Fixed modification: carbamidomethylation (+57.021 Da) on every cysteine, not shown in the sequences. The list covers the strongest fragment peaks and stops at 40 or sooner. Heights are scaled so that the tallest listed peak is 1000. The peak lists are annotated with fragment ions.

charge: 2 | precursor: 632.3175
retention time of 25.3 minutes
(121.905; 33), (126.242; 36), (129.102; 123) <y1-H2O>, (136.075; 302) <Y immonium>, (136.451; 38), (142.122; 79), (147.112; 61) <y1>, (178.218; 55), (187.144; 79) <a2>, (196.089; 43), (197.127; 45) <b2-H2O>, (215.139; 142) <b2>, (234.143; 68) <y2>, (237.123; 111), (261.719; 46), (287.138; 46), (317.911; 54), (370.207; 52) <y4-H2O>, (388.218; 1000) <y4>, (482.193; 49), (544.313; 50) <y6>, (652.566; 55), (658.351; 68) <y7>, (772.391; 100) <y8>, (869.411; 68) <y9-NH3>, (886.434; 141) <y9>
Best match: LTYNNNGVPGSK (almost certain, 99%)
PTMs: none | Calculated mass: 1262.6255 Da | Error: -4.0 ppm | Intensity explained: 78% | Cleavages seen: 8 of 11 | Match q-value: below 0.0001 | Precursor neutral mass: 1262.620 Da

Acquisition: The sample originates from Flavobacterium johnsoniae UW101. Conditions of this sample: strain: UW101; extract: SDS-PAGE gel bands, trypsin digest. Digestion enzyme: trypsin. Acquisition was done on Orbitrap Fusion Lumos.